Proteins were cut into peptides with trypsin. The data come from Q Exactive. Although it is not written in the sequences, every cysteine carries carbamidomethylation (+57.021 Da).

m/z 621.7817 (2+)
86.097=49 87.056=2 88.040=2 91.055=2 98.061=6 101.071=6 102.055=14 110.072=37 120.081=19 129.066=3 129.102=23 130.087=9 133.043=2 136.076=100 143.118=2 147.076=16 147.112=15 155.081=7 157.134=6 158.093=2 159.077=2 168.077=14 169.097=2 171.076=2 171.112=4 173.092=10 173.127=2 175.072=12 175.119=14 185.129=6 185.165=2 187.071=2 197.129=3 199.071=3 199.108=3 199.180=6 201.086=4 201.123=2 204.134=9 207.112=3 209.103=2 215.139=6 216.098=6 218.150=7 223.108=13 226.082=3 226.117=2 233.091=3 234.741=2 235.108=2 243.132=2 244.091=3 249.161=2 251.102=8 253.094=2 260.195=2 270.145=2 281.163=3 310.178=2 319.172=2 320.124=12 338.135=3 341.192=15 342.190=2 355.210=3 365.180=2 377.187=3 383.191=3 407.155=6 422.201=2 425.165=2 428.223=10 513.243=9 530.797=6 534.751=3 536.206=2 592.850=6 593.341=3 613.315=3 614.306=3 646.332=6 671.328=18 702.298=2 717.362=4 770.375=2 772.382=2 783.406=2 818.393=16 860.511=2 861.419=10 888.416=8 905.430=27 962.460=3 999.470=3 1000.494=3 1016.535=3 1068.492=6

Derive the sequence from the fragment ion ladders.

The uncharged mass of the precursor at m/z 621.7817 (2+) is 1241.549 Da.

Beginning at water plus a proton (19.018), read the y ions from the C-terminus:
y1 147.112: +128.094 = K
y2 204.134: +57.022 = G
y3 341.192: +137.058 = H
y4 428.223: +87.031 = S
y5 614.306: +186.083 = W
y6 671.328: +57.022 = G
y7 818.393: +147.065 = F
y8 905.430: +87.037 = S
y9 1068.492: +163.062 = Y
From the end of the y ladder to the whole peptide (MH+): 174.06 = possibly S + S

The b-ion series, read from the N-terminus, with a start of 1.007 (one proton):
b2 175.072: +174.065 = possibly S + S
b3 338.135: +163.063 = Y
b4 425.165: +87.030 = S

Sequence with mass gaps: [174.065 Da]YSFGWSHGK.

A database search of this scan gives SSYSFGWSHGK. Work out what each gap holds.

174.065: SS, 174.064 by calculation
Its calculated mass is 1241.547 Da, and the precursor gives 1241.549.

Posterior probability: 99%
Peak identities: 110.072 imm H; 120.081 imm F; 129.102 y1-18; 130.087 y1-17; 136.076 imm Y; 147.076 a2; 147.112 y1; 175.072 b2; 204.134 y2; 207.112 internal SF-28; 223.108 internal SY-28; 233.091 internal SY-18; 235.108 internal SF; 251.102 internal SY; 320.124 b3-18; 338.135 b3; 341.192 y3; 407.155 b4-18; 425.165 b4; 428.223 y4; 534.751 y9^2; 614.306 y5; 671.328 y6; 818.393 y7; 888.416 y8-17; 905.430 y8; 1068.492 y9